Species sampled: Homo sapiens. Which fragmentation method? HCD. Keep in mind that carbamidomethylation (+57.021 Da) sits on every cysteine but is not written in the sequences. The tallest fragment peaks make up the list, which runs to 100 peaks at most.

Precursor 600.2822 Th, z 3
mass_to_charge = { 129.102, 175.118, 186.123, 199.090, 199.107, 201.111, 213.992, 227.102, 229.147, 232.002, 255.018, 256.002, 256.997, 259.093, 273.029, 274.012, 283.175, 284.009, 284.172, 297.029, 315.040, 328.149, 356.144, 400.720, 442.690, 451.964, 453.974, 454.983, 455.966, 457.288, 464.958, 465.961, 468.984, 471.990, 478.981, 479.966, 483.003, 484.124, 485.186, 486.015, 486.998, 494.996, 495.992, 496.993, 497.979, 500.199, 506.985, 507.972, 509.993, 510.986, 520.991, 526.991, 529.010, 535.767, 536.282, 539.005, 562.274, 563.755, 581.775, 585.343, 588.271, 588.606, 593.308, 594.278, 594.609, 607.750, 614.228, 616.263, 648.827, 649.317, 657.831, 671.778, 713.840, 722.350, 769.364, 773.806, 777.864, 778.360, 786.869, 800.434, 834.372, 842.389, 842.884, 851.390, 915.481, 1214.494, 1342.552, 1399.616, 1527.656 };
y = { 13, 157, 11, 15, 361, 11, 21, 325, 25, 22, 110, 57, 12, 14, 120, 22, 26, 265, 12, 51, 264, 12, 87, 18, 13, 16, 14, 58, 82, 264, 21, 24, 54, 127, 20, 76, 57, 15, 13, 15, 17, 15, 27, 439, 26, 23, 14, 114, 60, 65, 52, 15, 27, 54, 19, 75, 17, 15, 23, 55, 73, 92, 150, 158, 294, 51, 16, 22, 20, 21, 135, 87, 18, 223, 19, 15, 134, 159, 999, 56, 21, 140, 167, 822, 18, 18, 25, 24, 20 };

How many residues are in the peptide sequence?
15 residues.

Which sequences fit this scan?
- PEEEENRDSQQPGKR 0.99

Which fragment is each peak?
{"y1": 175.118, "int. GK": 186.123, "a2": 199.107, "b2": 227.102, "y4++": 229.147, "int. EE": 259.093, "int. PGK": 283.175, "a3": 328.149, "b3": 356.144, "y7++": 400.720, "b7++": 442.690, "y4": 457.288, "b4": 485.186, "b8++": 500.199, "y9++": 536.282, "y5": 585.343, "y10++": 593.308, "parent-H2O+++": 594.278, "parent-NH3+++": 594.609, "b10++": 607.750, "b5": 614.228, "y11-H2O++": 648.827, "y11-NH3++": 649.317, "y11++": 657.831, "b11++": 671.778, "y12-NH3++": 713.840, "y12++": 722.350, "y13-H2O++": 777.864, "y13-NH3++": 778.360, "y13++": 786.869, "y7": 800.434, "y14-H2O++": 842.389, "y14-NH3++": 842.884, "y14++": 851.390, "b10": 1214.494, "b11": 1342.552}

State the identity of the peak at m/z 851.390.
m/z 851.390 is due to y14++, that is, the last 14 residues (EEEENRDSQQPGKR), charge 2+.